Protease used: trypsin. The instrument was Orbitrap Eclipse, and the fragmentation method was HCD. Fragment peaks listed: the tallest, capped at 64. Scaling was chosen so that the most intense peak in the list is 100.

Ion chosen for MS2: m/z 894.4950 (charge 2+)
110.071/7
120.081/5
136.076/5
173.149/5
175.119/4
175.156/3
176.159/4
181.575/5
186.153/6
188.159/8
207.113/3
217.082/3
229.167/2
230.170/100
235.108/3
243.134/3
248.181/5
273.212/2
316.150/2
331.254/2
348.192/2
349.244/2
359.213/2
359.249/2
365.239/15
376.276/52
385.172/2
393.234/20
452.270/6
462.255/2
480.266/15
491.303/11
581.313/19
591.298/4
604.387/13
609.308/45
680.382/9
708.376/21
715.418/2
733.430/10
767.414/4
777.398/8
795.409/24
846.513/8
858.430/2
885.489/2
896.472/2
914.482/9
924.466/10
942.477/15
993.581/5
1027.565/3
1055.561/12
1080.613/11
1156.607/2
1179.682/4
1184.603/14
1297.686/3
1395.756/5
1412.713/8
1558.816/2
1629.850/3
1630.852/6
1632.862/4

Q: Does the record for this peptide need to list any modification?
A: Yes, the peptide bears a TMT 6/10/11-plex tag on the N-terminus and a TMT 6/10/11-plex tag on K11.

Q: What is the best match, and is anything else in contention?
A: (+229.16)-YSEVSFLELDK(+229.16) (secure, 99%)

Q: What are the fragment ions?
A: tag ion = 230.170, y1 = 376.276, b3 = 609.308, b5 = 795.409, b4 = 708.376, b1 = 393.234, a3 = 581.313, b2 = 480.266, b6 = 942.477, a1 = 365.239, b8 = 1184.603, y3 = 604.387, b7 = 1055.561, y2 = 491.303, y7 = 1080.613, y4 = 733.430, b6-H2O = 924.466, a6 = 914.482, a4 = 680.382, y5 = 846.513, b5-H2O = 777.398, b10 = 1412.713, a2 = 452.270, y10 = 1395.756, imm(F) = 120.081, y6 = 993.581, imm(Y) = 136.076, y8 = 1179.682, a5 = 767.414, b3-H2O = 591.298, internal SF = 235.108, internal SE = 217.082, internal LE = 243.134, b9 = 1297.686, a7 = 1027.565, internal SF-CO = 207.113, internal SEV = 316.150, internal SFL = 348.192, precursor-H2O(2+) = 885.489, b2-H2O = 462.255, y4-H2O = 715.418, a8 = 1156.607, y1-NH3 = 359.249

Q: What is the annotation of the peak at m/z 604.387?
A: At m/z 604.387 the ion is y3, which denotes the last 3 residues (LDK), charge 1+.